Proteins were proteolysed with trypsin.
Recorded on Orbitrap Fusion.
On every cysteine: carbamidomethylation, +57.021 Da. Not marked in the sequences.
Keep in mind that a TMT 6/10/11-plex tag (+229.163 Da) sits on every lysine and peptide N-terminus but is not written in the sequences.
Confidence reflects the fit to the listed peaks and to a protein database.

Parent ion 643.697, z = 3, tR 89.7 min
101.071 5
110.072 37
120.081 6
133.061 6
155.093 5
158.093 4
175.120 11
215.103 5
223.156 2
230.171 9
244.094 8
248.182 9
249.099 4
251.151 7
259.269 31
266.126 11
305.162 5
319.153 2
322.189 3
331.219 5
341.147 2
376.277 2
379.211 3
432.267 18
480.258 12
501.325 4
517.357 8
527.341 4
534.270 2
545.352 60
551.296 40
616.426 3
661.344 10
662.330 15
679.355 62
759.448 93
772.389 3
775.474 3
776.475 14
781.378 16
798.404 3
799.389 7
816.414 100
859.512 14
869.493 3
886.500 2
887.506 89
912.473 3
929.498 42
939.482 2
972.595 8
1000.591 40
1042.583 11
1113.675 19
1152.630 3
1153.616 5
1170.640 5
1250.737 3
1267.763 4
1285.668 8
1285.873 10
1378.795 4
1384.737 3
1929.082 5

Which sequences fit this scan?
TTLVDQLLHQAGTFR
Confidence: firm
Alternative assignments: none in contention

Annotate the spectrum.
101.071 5 immonium Q
110.072 37 immonium H
120.081 6 immonium F
133.061 6 unknown
155.093 5 unknown
158.093 4 y1-NH3
175.120 11 y1
215.103 5 internal VD
223.156 2 internal LH-CO
230.171 9 tag ion
244.094 8 internal DQ
248.182 9 unknown
249.099 4 unknown
251.151 7 internal LH
259.269 31 unknown
266.126 11 internal HQ
305.162 5 y2-NH3
319.153 2 unknown
322.189 3 y2
331.219 5 b1
341.147 2 unknown
376.277 2 unknown
379.211 3 internal LHQ
432.267 18 b2
480.258 12 y4
501.325 4 unknown
517.357 8 a3
527.341 4 b3-H2O
534.270 2 y5-NH3
545.352 60 b3
551.296 40 y5
616.426 3 unknown
661.344 10 y6-H2O
662.330 15 y6-NH3
679.355 62 y6
759.448 93 b5
772.389 3 unknown
775.474 3 unknown
776.475 14 unknown
781.378 16 unknown
798.404 3 y7-H2O
799.389 7 y7-NH3
816.414 100 y7
859.512 14 a6
869.493 3 b6-H2O
886.500 2 unknown
887.506 89 b6
912.473 3 y8-NH3
929.498 42 y8
939.482 2 unknown
972.595 8 a7
1000.591 40 b7
1042.583 11 y9
1113.675 19 b8
1152.630 3 y10-H2O
1153.616 5 y10-NH3
1170.640 5 y10
1250.737 3 b9
1267.763 4 unknown
1285.668 8 y11
1285.873 10 unknown
1378.795 4 b10
1384.737 3 y12
1929.082 5 precursor

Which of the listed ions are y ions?
y1, y2, y4, y5, y6, y7, y8, y9, y10, y11 and y12.

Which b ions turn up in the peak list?
b1, b2, b3, b5, b6, b7, b8, b9 and b10.

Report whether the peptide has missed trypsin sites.
There are none.